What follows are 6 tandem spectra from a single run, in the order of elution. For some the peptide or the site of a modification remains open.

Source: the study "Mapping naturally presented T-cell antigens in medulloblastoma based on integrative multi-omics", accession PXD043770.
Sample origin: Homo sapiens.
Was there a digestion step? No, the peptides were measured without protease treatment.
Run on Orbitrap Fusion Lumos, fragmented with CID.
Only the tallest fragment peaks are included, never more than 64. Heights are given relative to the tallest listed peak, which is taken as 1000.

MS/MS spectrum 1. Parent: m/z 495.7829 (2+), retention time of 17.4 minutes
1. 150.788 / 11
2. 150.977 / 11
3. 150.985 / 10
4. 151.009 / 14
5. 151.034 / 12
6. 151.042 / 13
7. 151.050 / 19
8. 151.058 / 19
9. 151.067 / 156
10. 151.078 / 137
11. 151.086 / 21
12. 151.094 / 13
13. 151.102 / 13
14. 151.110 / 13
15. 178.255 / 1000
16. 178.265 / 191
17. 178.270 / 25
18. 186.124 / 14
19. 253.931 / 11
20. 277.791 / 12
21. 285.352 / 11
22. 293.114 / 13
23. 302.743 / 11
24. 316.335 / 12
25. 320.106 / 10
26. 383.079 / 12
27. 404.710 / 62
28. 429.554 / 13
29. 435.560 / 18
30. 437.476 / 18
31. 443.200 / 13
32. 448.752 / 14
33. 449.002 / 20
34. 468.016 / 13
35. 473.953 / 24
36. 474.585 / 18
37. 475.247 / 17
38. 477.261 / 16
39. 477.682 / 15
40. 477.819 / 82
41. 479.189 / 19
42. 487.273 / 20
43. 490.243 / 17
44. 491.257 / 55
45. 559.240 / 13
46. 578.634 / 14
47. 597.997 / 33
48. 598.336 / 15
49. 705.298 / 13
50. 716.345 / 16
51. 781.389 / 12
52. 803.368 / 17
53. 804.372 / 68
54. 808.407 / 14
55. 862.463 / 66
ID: unidentified

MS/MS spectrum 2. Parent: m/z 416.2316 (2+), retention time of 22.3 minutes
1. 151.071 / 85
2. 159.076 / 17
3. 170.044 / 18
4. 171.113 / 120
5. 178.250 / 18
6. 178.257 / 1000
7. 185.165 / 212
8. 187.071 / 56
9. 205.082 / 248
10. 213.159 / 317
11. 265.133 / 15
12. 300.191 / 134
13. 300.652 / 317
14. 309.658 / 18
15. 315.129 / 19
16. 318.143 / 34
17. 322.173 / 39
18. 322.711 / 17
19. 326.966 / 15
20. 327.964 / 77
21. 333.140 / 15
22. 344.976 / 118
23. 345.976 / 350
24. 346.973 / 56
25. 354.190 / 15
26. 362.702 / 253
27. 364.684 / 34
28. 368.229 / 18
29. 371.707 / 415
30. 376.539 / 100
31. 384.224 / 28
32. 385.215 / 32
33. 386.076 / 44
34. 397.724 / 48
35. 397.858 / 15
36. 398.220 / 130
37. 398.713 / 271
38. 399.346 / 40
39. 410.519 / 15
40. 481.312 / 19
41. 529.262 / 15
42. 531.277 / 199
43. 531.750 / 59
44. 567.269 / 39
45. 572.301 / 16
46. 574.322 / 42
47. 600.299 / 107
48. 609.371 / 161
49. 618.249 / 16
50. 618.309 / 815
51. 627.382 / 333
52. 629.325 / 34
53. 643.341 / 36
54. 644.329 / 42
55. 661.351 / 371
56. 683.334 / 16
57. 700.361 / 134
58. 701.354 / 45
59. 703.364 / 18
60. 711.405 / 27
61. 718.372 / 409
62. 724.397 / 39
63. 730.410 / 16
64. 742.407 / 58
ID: IGSKLQDA
Match confidence: almost certain
Peak assignments:
1. 151.071 / 85 unknown
2. 159.076 / 17 unknown
3. 170.044 / 18 unknown
4. 171.113 / 120 b2
5. 178.250 / 18 unknown
6. 178.257 / 1000 unknown
7. 185.165 / 212 unknown
8. 187.071 / 56 y2-H2O
9. 205.082 / 248 y2
10. 213.159 / 317 unknown
11. 265.133 / 15 unknown
12. 300.191 / 134 unknown
13. 300.652 / 317 unknown
14. 309.658 / 18 unknown
15. 315.129 / 19 y3-H2O
16. 318.143 / 34 unknown
17. 322.173 / 39 y6-H2O++
18. 322.711 / 17 unknown
19. 326.966 / 15 unknown
20. 327.964 / 77 unknown
21. 333.140 / 15 y3
22. 344.976 / 118 unknown
23. 345.976 / 350 unknown
24. 346.973 / 56 unknown
25. 354.190 / 15 unknown
26. 362.702 / 253 b7-H2O++
27. 364.684 / 34 unknown
28. 368.229 / 18 b4-H2O
29. 371.707 / 415 b7++
30. 376.539 / 100 unknown
31. 384.224 / 28 unknown
32. 385.215 / 32 unknown
33. 386.076 / 44 unknown
34. 397.724 / 48 unknown
35. 397.858 / 15 unknown
36. 398.220 / 130 unknown
37. 398.713 / 271 unknown
38. 399.346 / 40 unknown
39. 410.519 / 15 unknown
40. 481.312 / 19 b5-H2O
41. 529.262 / 15 unknown
42. 531.277 / 199 unknown
43. 531.750 / 59 unknown
44. 567.269 / 39 unknown
45. 572.301 / 16 unknown
46. 574.322 / 42 y5
47. 600.299 / 107 unknown
48. 609.371 / 161 b6-H2O
49. 618.249 / 16 unknown
50. 618.309 / 815 unknown
51. 627.382 / 333 b6
52. 629.325 / 34 unknown
53. 643.341 / 36 y6-H2O
54. 644.329 / 42 y6-NH3
55. 661.351 / 371 y6
56. 683.334 / 16 unknown
57. 700.361 / 134 y7-H2O
58. 701.354 / 45 unknown
59. 703.364 / 18 unknown
60. 711.405 / 27 unknown
61. 718.372 / 409 y7
62. 724.397 / 39 b7-H2O
63. 730.410 / 16 unknown
64. 742.407 / 58 b7
Likely interfering peptide: VLSPADKT, charge 2, m/z 415.73; its peaks: b2 213.159, b3 300.191, y5 531.277, y6 618.309, b7 711.405

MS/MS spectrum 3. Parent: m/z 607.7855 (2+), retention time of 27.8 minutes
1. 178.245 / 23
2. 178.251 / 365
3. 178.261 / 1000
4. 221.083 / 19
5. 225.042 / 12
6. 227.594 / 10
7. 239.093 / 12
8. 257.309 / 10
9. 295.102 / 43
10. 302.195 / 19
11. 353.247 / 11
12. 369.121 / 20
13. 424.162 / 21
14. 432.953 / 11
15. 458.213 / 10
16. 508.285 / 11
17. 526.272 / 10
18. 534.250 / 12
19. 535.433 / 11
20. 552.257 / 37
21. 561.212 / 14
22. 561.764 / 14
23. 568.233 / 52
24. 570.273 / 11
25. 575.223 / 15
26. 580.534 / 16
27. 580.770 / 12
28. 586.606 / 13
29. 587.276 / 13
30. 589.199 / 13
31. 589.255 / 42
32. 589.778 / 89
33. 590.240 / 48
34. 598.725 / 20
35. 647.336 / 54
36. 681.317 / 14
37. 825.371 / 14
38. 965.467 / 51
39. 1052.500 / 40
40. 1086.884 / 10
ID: SSSKGSLGGGFSSG
Match confidence: highly likely
Peak assignments:
1. 178.245 / 23 unknown
2. 178.251 / 365 unknown
3. 178.261 / 1000 unknown
4. 221.083 / 19 unknown
5. 225.042 / 12 unknown
6. 227.594 / 10 unknown
7. 239.093 / 12 unknown
8. 257.309 / 10 unknown
9. 295.102 / 43 unknown
10. 302.195 / 19 unknown
11. 353.247 / 11 unknown
12. 369.121 / 20 unknown
13. 424.162 / 21 unknown
14. 432.953 / 11 unknown
15. 458.213 / 10 unknown
16. 508.285 / 11 unknown
17. 526.272 / 10 unknown
18. 534.250 / 12 b6
19. 535.433 / 11 unknown
20. 552.257 / 37 unknown
21. 561.212 / 14 unknown
22. 561.764 / 14 unknown
23. 568.233 / 52 y7
24. 570.273 / 11 b13++
25. 575.223 / 15 unknown
26. 580.534 / 16 unknown
27. 580.770 / 12 unknown
28. 586.606 / 13 unknown
29. 587.276 / 13 unknown
30. 589.199 / 13 unknown
31. 589.255 / 42 unknown
32. 589.778 / 89 unknown
33. 590.240 / 48 unknown
34. 598.725 / 20 unknown
35. 647.336 / 54 b7
36. 681.317 / 14 y8
37. 825.371 / 14 y10
38. 965.467 / 51 b11
39. 1052.500 / 40 b12
40. 1086.884 / 10 unknown

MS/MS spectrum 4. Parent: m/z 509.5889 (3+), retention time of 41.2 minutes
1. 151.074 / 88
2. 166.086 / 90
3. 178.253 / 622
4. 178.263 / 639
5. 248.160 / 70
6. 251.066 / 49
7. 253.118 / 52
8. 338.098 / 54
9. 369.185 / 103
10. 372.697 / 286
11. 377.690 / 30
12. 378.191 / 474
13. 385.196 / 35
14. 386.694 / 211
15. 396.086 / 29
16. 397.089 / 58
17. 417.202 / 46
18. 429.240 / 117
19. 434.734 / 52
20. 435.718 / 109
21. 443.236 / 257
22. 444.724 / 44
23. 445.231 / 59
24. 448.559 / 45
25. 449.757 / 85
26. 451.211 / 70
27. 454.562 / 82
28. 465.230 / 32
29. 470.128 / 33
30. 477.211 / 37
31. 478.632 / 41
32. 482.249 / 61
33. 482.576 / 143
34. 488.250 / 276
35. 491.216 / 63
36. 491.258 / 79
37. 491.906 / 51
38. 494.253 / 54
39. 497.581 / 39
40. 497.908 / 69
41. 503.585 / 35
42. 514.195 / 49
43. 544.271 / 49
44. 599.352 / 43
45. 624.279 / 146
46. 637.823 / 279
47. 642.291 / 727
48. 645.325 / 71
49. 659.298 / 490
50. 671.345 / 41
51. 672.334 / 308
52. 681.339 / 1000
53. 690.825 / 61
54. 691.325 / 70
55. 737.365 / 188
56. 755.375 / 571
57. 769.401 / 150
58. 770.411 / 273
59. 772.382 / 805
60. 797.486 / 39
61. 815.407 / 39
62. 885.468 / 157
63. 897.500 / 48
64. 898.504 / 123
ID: KQATDDIIKNM[+15.9949]SF
Match confidence: almost certain
Peak assignments:
1. 151.074 / 88 unknown
2. 166.086 / 90 y1
3. 178.253 / 622 unknown
4. 178.263 / 639 unknown
5. 248.160 / 70 unknown
6. 251.066 / 49 unknown
7. 253.118 / 52 y2
8. 338.098 / 54 unknown
9. 369.185 / 103 y6-H2O++
10. 372.697 / 286 unknown
11. 377.690 / 30 b7-H2O++
12. 378.191 / 474 y6++
13. 385.196 / 35 unknown
14. 386.694 / 211 b7++
15. 396.086 / 29 unknown
16. 397.089 / 58 unknown
17. 417.202 / 46 unknown
18. 429.240 / 117 unknown
19. 434.734 / 52 y7++
20. 435.718 / 109 unknown
21. 443.236 / 257 b8++
22. 444.724 / 44 unknown
23. 445.231 / 59 unknown
24. 448.559 / 45 unknown
25. 449.757 / 85 unknown
26. 451.211 / 70 unknown
27. 454.562 / 82 unknown
28. 465.230 / 32 unknown
29. 470.128 / 33 unknown
30. 477.211 / 37 int(KNM[+15.9949]S)
31. 478.632 / 41 unknown
32. 482.249 / 61 unknown
33. 482.576 / 143 unknown
34. 488.250 / 276 unknown
35. 491.216 / 63 unknown
36. 491.258 / 79 unknown
37. 491.906 / 51 unknown
38. 494.253 / 54 unknown
39. 497.581 / 39 unknown
40. 497.908 / 69 unknown
41. 503.585 / 35 parent-H2O+++
42. 514.195 / 49 y4
43. 544.271 / 49 b5
44. 599.352 / 43 unknown
45. 624.279 / 146 y5-H2O
46. 637.823 / 279 b11++
47. 642.291 / 727 y5
48. 645.325 / 71 unknown
49. 659.298 / 490 b6
50. 671.345 / 41 unknown
51. 672.334 / 308 b12-H2O++
52. 681.339 / 1000 b12++
53. 690.825 / 61 y12-H2O++
54. 691.325 / 70 y12-H2O++ 13C
55. 737.365 / 188 y6-H2O
56. 755.375 / 571 y6
57. 769.401 / 150 unknown
58. 770.411 / 273 unknown
59. 772.382 / 805 b7
60. 797.486 / 39 unknown
61. 815.407 / 39 unknown
62. 885.468 / 157 b8
63. 897.500 / 48 unknown
64. 898.504 / 123 unknown

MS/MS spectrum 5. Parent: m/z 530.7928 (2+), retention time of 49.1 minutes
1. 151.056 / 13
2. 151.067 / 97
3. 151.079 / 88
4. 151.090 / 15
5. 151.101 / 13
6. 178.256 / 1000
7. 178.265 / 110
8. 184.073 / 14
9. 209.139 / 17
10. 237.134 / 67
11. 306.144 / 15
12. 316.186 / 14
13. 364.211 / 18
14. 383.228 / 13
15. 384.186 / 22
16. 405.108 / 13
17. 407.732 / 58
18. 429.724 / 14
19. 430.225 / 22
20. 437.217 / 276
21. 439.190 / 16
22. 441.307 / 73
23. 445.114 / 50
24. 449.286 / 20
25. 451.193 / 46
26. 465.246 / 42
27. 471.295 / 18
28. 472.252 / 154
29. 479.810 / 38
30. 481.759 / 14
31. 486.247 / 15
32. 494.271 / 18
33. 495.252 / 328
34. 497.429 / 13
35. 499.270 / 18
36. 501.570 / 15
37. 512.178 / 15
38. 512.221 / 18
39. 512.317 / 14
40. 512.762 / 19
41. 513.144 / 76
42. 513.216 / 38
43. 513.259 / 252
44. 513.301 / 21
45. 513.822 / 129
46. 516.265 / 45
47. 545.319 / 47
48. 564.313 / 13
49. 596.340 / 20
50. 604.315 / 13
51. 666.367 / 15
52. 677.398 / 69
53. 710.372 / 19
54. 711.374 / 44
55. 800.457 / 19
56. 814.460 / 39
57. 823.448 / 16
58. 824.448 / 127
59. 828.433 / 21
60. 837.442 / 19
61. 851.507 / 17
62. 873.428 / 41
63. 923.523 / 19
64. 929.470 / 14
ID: HVLDVIHEV
Match confidence: almost certain
Peak assignments:
1. 151.056 / 13 unknown
2. 151.067 / 97 unknown
3. 151.079 / 88 unknown
4. 151.090 / 15 unknown
5. 151.101 / 13 unknown
6. 178.256 / 1000 unknown
7. 178.265 / 110 unknown
8. 184.073 / 14 unknown
9. 209.139 / 17 a2
10. 237.134 / 67 b2
11. 306.144 / 15 unknown
12. 316.186 / 14 unknown
13. 364.211 / 18 unknown
14. 383.228 / 13 unknown
15. 384.186 / 22 y3
16. 405.108 / 13 unknown
17. 407.732 / 58 b7++
18. 429.724 / 14 unknown
19. 430.225 / 22 unknown
20. 437.217 / 276 unknown
21. 439.190 / 16 unknown
22. 441.307 / 73 unknown
23. 445.114 / 50 unknown
24. 449.286 / 20 unknown
25. 451.193 / 46 unknown
26. 465.246 / 42 b4
27. 471.295 / 18 unknown
28. 472.252 / 154 b8++
29. 479.810 / 38 unknown
30. 481.759 / 14 unknown
31. 486.247 / 15 unknown
32. 494.271 / 18 unknown
33. 495.252 / 328 unknown
34. 497.429 / 13 unknown
35. 499.270 / 18 unknown
36. 501.570 / 15 unknown
37. 512.178 / 15 unknown
38. 512.221 / 18 unknown
39. 512.317 / 14 unknown
40. 512.762 / 19 unknown
41. 513.144 / 76 unknown
42. 513.216 / 38 unknown
43. 513.259 / 252 unknown
44. 513.301 / 21 unknown
45. 513.822 / 129 unknown
46. 516.265 / 45 unknown
47. 545.319 / 47 unknown
48. 564.313 / 13 b5
49. 596.340 / 20 y5
50. 604.315 / 13 unknown
51. 666.367 / 15 unknown
52. 677.398 / 69 b6
53. 710.372 / 19 unknown
54. 711.374 / 44 y6
55. 800.457 / 19 unknown
56. 814.460 / 39 b7
57. 823.448 / 16 unknown
58. 824.448 / 127 y7
59. 828.433 / 21 unknown
60. 837.442 / 19 unknown
61. 851.507 / 17 unknown
62. 873.428 / 41 unknown
63. 923.523 / 19 y8
64. 929.470 / 14 unknown

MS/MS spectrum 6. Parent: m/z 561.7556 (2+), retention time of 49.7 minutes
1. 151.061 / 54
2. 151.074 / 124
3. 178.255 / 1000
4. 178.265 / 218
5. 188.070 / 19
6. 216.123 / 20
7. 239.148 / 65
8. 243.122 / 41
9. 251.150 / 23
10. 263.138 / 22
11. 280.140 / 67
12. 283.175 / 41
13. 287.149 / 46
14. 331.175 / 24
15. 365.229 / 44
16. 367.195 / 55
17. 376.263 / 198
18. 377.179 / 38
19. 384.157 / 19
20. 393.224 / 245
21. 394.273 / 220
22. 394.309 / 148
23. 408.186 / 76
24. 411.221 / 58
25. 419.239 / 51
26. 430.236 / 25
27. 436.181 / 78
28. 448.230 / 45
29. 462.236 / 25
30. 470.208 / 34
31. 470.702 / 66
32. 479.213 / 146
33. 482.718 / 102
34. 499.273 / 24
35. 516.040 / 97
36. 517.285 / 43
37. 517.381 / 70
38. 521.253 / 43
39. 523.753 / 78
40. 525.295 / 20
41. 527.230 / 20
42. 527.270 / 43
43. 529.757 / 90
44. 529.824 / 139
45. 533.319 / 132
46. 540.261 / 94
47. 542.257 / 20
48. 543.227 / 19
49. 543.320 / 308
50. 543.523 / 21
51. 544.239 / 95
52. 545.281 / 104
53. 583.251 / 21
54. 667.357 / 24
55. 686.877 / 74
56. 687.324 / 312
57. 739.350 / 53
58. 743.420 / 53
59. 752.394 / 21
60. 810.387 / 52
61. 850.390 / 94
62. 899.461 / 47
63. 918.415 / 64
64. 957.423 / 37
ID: ASNYFRAM[+15.9949]F
Match confidence: almost certain
Peak assignments:
1. 151.061 / 54 unknown
2. 151.074 / 124 unknown
3. 178.255 / 1000 unknown
4. 178.265 / 218 unknown
5. 188.070 / 19 unknown
6. 216.123 / 20 unknown
7. 239.148 / 65 unknown
8. 243.122 / 41 unknown
9. 251.150 / 23 unknown
10. 263.138 / 22 unknown
11. 280.140 / 67 unknown
12. 283.175 / 41 unknown
13. 287.149 / 46 unknown
14. 331.175 / 24 unknown
15. 365.229 / 44 unknown
16. 367.195 / 55 unknown
17. 376.263 / 198 unknown
18. 377.179 / 38 unknown
19. 384.157 / 19 y3
20. 393.224 / 245 unknown
21. 394.273 / 220 unknown
22. 394.309 / 148 unknown
23. 408.186 / 76 a4
24. 411.221 / 58 unknown
25. 419.239 / 51 unknown
26. 430.236 / 25 unknown
27. 436.181 / 78 b4
28. 448.230 / 45 unknown
29. 462.236 / 25 unknown
30. 470.208 / 34 b8-H2O++
31. 470.702 / 66 b8-NH3++
32. 479.213 / 146 b8++
33. 482.718 / 102 y7++
34. 499.273 / 24 unknown
35. 516.040 / 97 unknown
36. 517.285 / 43 unknown
37. 517.381 / 70 unknown
38. 521.253 / 43 unknown
39. 523.753 / 78 unknown
40. 525.295 / 20 unknown
41. 527.230 / 20 unknown
42. 527.270 / 43 unknown
43. 529.757 / 90 parent-CH4SO++
44. 529.824 / 139 unknown
45. 533.319 / 132 unknown
46. 540.261 / 94 y4
47. 542.257 / 20 unknown
48. 543.227 / 19 unknown
49. 543.320 / 308 unknown
50. 543.523 / 21 unknown
51. 544.239 / 95 unknown
52. 545.281 / 104 unknown
53. 583.251 / 21 b5
54. 667.357 / 24 unknown
55. 686.877 / 74 unknown
56. 687.324 / 312 y5
57. 739.350 / 53 b6
58. 743.420 / 53 unknown
59. 752.394 / 21 unknown
60. 810.387 / 52 b7
61. 850.390 / 94 y6
62. 899.461 / 47 unknown
63. 918.415 / 64 unknown
64. 957.423 / 37 b8